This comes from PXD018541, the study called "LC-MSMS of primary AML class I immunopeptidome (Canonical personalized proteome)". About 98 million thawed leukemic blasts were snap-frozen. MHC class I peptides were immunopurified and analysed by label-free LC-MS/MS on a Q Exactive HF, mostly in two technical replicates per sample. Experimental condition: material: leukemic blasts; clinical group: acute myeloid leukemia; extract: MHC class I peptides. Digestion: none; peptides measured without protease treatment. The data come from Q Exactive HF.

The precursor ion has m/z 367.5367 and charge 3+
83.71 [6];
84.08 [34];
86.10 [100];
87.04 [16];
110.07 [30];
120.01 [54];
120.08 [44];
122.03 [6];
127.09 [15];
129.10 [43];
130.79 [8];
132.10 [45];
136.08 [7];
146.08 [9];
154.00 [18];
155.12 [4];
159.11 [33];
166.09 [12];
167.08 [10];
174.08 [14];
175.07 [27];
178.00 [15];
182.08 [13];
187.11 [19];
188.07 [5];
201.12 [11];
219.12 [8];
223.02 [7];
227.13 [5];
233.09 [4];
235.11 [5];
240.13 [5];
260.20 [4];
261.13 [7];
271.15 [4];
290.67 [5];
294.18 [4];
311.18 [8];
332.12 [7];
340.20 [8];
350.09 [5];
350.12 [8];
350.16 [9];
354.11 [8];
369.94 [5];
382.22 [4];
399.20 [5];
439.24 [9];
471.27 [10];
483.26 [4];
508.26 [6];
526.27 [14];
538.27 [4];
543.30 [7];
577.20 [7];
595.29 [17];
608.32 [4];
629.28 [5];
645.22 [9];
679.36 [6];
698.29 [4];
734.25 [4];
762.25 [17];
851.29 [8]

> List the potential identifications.
NRISHAQKF
Estimated confidence: 99%
Competing matches: none in contention

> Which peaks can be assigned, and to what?
84.08 -> imm. K-NH3, 86.10 -> imm. L/I, 110.07 -> imm. H, 120.08 -> imm. F, 166.09 -> y1, 271.15 -> b2, 294.18 -> y2, 471.27 -> b4, 608.32 -> b5, 679.36 -> b6